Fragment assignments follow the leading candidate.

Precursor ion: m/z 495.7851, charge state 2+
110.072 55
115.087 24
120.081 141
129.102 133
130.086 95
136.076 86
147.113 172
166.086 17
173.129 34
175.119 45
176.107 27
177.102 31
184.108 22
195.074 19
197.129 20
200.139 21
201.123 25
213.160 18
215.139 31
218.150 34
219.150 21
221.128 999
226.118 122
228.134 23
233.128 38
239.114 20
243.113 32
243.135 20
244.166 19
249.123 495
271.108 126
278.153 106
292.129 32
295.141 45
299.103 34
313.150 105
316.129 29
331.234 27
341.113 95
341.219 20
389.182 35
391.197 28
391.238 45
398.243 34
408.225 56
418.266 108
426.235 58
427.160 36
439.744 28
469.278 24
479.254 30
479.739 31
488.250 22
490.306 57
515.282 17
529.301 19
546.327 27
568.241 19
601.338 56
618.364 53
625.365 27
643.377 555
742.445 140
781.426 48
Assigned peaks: 147.113 y1 +K, 218.150 y2 +A, 331.234 y3 +L, 418.266 y4 +S, 546.327 y5 +Q, 643.377 y6 +P, 742.445 y7 +V, 249.123 b2 +TF, 129.102 y1-H2O, 130.086 y1-NH3, 200.139 y2-H2O, 201.123 y2-NH3, 529.301 y5-NH3, 625.365 y6-H2O, 221.128 a2, 197.129 internal-VP, 226.118 internal-PQ, 295.141 internal-PQS-H2O, 313.150 internal-PQS, 426.235 internal-PQSL, 120.081 immonium F
What it could be:
1) TFVPQSLAK: 0.99
Calculated monoisotopic mass: 989.5546 Da; Cleavages seen: 7 of 8; Order not fixed by the main ion series: T1-F2

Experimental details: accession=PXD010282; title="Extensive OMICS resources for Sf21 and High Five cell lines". Organisms in this study: Spodoptera frugiperda and Trichoplusia ni. Sample conditions: strain: Sf21; material: cells; extract: tryptic peptides, high pH reversed-phase prefractionated; method: MaxQuant Andromeda peak list, HCD FTMS. The protease here was trypsin. Fragments with a clear isotope pattern were recalculated as singly charged ions.